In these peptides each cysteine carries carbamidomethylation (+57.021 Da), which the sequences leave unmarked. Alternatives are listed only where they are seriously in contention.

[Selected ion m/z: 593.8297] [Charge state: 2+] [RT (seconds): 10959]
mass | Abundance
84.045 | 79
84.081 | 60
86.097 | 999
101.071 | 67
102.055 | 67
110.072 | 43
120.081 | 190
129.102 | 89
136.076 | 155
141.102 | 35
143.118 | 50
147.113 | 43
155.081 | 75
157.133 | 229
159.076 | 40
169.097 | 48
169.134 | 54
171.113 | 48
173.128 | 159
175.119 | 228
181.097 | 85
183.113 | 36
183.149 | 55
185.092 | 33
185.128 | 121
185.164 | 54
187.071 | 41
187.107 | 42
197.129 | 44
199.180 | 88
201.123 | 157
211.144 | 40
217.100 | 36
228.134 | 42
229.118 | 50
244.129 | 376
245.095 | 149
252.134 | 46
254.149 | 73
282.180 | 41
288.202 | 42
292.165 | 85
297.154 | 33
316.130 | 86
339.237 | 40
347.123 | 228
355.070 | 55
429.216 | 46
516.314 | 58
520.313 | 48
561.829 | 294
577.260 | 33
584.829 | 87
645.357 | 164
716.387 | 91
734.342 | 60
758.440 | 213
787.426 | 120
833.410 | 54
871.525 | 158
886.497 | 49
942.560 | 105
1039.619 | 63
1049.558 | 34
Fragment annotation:
175.12: y1 +R
516.31: y4 +VLE
645.36: y5 +E
758.44: y6 +L
871.53: y7 +L
942.56: y8 +A
1039.62: y9 +P
520.31: y9 2+
245.10: b2 +M[Oxidation]P
316.13: b3 +A
429.22: b4 +L
181.10: b2-CH4SO
252.13: b3-CH4SO
217.10: a2
561.83: precursor-CH4SO 2+
584.83: precursor-H2O 2+
282.18: int(PAL)
84.05: immonium E-H2O
86.10: immonium L/I
102.06: immonium E
Possible peptides:
1. M[Oxidation]PALLEVLER [confident]
Modifications: oxidation on M1; Intensity explained: 46%; Backbone bonds with an ion: 7 of 9; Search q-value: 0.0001; Stretches of unproven order: V7-E9

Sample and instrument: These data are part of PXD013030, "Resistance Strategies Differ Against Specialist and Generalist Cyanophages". Experimental condition: organism: Synechococcus; treatment: uninfected. Cleavage enzyme: trypsin. MS2 spectra: HCD, acquired on Q Exactive.